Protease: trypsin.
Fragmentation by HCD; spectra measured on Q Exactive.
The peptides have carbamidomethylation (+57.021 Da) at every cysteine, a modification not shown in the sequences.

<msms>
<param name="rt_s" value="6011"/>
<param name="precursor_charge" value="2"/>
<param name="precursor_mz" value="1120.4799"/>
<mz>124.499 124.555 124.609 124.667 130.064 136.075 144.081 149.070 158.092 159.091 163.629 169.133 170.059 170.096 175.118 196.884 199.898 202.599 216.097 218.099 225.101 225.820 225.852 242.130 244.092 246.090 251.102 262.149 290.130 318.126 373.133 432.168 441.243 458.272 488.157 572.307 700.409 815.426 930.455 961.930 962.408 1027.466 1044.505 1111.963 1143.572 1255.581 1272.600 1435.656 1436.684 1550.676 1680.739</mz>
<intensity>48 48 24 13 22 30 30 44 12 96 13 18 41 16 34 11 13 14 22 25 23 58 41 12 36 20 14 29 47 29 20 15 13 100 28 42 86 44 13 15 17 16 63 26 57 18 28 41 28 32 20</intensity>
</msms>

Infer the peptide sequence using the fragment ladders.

Since the precursor at m/z 1120.4799 has charge 2+, its neutral mass is 2238.945 Da.

Reading the y ions from the C-terminus, with water plus a proton (19.018) as the start:
y1 175.118: +156.100 = R
y2 262.149: +87.031 = S
y4 458.272: +196.123 = a gap (could be P + V, in either order)
y5 572.307: +114.035 = N
y6 700.409: +128.102 = K
y7 815.426: +115.017 = D
y8 930.455: +115.029 = D
y9 1044.505: +114.050 = N
y10 1143.572: +99.067 = V
y11 1272.600: +129.028 = E
y12 1435.656: +163.056 = Y
Gap between the last y ion and the whole peptide (MH+): 804.30 = a gap that this step does not resolve

The b ladder begins at 1.007 (a proton) and is read from the N-terminus:
b2 318.126: +317.119 = a gap (could be M + W, in either order)
b3 432.168: +114.042 = N

From b 432.168, y 1435.656 and the neutral mass: 373.14 = a gap that this step does not resolve

Together the steps give {317.119}N{373.14}YEVNDDKN{196.123}SR, with each open stretch written as its mass.

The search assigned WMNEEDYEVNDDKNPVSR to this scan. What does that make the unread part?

WM accounts for the 317.119 gap (calc. 317.120).
EED accounts for the 373.14 gap (calc. 373.112).
PV accounts for the 196.123 gap (calc. 196.121).
The peptide's calculated mass is 2238.949 Da.

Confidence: 0.99
Explained peaks: 458.272 (y4), 159.091 (W immonium), 700.409 (y6), 1044.505 (y9), 1143.572 (y10), 290.130 (a2), 815.426 (y7), 572.307 (y5), 1435.656 (y12), 244.092 (int(NE)), 175.118 (y1), 136.075 (Y immonium), 262.149 (y2), 318.126 (b2), 488.157 (int(NEED)), 1272.600 (y11), 1111.963 (prec-17^2), 216.097 (int(NE-28)), 246.090 (int(MN)), 373.133 (int(NEE)), 1255.581 (y11-17), 1027.466 (y9-17), 961.930 (y16^2), 432.168 (b3), 441.243 (y4-17), 930.455 (y8), 158.092 (y1-17)